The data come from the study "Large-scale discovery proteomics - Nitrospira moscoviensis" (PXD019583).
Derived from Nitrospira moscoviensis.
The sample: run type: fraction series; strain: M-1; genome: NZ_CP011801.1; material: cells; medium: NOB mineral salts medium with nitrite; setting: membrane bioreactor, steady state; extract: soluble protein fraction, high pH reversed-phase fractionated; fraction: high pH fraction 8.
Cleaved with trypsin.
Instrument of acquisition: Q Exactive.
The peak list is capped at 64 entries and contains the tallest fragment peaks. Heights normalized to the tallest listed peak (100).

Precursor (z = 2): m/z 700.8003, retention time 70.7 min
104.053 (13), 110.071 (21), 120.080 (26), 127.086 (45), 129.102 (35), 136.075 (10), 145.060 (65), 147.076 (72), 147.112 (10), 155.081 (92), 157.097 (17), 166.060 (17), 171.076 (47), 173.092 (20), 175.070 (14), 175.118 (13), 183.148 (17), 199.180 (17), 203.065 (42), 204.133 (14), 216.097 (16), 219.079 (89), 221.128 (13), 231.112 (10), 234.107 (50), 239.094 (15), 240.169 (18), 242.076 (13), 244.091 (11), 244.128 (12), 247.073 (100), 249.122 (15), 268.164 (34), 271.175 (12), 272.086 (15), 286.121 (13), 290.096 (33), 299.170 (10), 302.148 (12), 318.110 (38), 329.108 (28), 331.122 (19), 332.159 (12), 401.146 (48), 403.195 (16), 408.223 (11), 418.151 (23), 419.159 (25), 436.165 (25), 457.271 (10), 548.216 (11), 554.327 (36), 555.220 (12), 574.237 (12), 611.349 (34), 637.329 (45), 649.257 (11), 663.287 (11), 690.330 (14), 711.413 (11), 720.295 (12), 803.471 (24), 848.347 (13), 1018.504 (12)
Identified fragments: 147.08 [y2], 234.11 [y3], 436.17 [y5], 663.29 [y8], 247.07 [b2], 318.11 [b3], 419.16 [b4], 216.10 [y3-H2O], 331.12 [y4-H2O], 418.15 [y5-H2O], 401.15 [b4-H2O], 548.22 [b5-H2O], 649.26 [b6-H2O], 720.30 [b7-H2O], 848.35 [b9-H2O], 219.08 [a2], 244.13 [internal-TAA], 272.09 [internal-SDS-H2O], 290.10 [internal-SDS], 299.17 [internal-AAGV], 104.05 [imm. M], 120.08 [imm. F]
Matches:
* DMATFTAAGVSDSGA [0.99]
Monoisotopic mass: 1399.5926 Da
Mass error: -4.6 ppm
Taxon: Nitrospira moscoviensis
Precursor neutral mass: 1399.586 Da
Probably mixed in: GPILC[Carbamidomethyl]FVGPPGVGK, 2+, precursor 699.38. Ions: 147.11 [y1], 155.08 [b2], 204.13 [y2], 268.16 [b3], 457.27 [y5], 554.33 [y6], 611.35 [y7]